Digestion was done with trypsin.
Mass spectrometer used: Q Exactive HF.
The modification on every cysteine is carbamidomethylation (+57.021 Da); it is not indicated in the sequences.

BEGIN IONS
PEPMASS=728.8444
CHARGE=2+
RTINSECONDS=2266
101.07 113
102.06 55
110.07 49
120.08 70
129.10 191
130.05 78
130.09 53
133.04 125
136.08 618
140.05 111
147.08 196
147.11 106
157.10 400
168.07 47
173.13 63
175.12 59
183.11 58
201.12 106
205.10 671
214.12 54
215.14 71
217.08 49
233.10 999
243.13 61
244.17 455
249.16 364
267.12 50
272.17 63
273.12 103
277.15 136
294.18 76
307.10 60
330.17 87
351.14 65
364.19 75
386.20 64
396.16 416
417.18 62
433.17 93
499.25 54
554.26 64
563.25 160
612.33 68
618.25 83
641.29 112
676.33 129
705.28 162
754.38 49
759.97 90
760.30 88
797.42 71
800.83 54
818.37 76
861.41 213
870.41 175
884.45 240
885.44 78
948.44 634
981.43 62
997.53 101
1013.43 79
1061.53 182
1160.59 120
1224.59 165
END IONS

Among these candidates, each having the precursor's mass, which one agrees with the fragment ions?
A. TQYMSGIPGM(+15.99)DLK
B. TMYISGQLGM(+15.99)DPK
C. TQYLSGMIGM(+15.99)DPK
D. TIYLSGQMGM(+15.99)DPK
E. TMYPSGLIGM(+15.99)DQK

(B)
Matching the b and y ions to the spectrum gives 2 for A, 10 for B, 4 for C, 4 for D and 5 for E.

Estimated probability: 99%
What each peak is:
* 101.07 = Imm-Q
* 129.10 = y1-H2O+
* 130.09 = y1-NH3+
* 136.08 = Imm-Y
* 147.11 = y1+
* 173.13 = int(IS-CO)
* 183.11 = int(IS-H2O)
* 201.12 = int(IS)
* 205.10 = a2+
* 233.10 = b2+
* 244.17 = y2+
* 249.16 = int(YI-CO)
* 273.12 = int(SGQ)
* 277.15 = int(YI)
* 364.19 = int(YIS)
* 386.20 = int(ISGQ)
* 396.16 = b3+
* 433.17 = int(LGM(+15.99)D)
* 499.25 = y5-CH4SO+
* 563.25 = y5+
* 612.33 = y6-CH4SO+
* 676.33 = y6+
* 797.42 = y8-CH4SO+
* 861.41 = y8+
* 948.44 = y9+
* 997.53 = y10-CH4SO+
* 1061.53 = y10+
* 1160.59 = y11-CH4SO+
* 1224.59 = y11+